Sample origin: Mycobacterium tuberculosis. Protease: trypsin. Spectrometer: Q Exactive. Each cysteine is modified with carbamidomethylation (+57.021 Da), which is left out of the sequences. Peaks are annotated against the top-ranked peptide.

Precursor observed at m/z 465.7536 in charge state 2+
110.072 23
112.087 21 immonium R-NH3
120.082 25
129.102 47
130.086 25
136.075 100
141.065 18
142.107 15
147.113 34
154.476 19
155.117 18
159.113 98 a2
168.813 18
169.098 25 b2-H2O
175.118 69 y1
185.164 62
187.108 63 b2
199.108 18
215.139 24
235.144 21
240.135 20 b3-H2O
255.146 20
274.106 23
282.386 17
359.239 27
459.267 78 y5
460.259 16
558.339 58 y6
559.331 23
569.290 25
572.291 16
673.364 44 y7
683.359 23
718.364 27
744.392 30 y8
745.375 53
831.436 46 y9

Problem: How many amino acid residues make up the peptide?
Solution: Residue count: 10.

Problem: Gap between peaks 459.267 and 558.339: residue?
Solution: That is a gap of 99.072, so it matches valine (V) (residue mass 99.068).

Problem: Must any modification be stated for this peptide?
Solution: No, none.

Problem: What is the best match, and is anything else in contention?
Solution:
1) VSADVGGGLR | 0.99

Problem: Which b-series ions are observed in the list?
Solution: b2.

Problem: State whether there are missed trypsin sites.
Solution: Missed cleavages: none.

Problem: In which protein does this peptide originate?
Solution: UDP-glucose 4-epimerase (galE1, P9WN67), residues 228 to 237.

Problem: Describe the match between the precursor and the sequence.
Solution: The calculated m/z is 465.7538, so the error is -0.4 ppm.